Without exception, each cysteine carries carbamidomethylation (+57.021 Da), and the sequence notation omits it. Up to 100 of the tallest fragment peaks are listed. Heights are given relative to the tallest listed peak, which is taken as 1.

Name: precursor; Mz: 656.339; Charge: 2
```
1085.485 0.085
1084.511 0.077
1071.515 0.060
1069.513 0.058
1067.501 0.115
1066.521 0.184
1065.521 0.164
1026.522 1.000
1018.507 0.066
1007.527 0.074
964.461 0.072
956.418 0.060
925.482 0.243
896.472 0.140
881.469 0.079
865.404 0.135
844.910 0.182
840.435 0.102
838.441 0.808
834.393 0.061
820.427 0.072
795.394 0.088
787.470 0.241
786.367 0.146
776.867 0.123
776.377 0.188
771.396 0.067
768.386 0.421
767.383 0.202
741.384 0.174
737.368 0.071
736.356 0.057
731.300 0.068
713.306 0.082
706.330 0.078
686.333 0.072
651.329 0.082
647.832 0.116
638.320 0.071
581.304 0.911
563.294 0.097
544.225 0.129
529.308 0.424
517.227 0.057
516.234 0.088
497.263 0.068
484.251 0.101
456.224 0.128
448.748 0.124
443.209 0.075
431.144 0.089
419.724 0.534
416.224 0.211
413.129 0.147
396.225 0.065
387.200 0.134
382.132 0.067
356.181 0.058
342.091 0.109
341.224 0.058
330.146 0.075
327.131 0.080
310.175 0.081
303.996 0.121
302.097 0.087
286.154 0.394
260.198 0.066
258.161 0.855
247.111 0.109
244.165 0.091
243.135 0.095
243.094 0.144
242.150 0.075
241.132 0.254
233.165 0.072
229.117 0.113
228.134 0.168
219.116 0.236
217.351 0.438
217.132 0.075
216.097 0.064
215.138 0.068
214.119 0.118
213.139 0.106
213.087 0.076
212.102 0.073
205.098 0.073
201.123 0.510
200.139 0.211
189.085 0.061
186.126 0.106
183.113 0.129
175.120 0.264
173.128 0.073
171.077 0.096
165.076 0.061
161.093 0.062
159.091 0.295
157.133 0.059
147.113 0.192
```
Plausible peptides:
1. WVTSPPDIPGSR | confident
Matched intensity: 36%
Bond coverage: 8 of 11
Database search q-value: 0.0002
From protein: Mitochondrial outer membrane protein SLC25A46 (SLC25A46, A0AAA9SRY9)
Position in protein: 42-53
Taxon: Bos taurus
Stretches of unproven order: P6-D7, P9-S11
Peak annotations: 175.120 = y1+ | 416.224 = y4+ | 529.308 = y5+ | 741.384 = y7+ | 838.441 = y8+ | 419.724 = y8++ | 925.482 = y9+ | 1026.522 = y10+ | 563.294 = y11++ | 286.154 = b2+ | 387.200 = b3+ | 820.427 = y8-H2O+ | 456.224 = b4-H2O+ | 258.161 = a2+ | 647.832 = precursor-NH3++ | 159.091 = imm(W)
Further peaks fit a co-eluting peptide: EDDALWPPPDR (2+, m/z 655.81): 484.251 = y4+ | 544.225 = b5+ | 581.304 = y5+ | 767.383 = y6+

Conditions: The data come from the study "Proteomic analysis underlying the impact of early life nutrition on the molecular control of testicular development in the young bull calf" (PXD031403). The sample was sourced from Bos taurus. Conditions of this sample: material: testes parenchyma. The proteins underwent trypsin digestion. These are HCD spectra acquired on Q Exactive.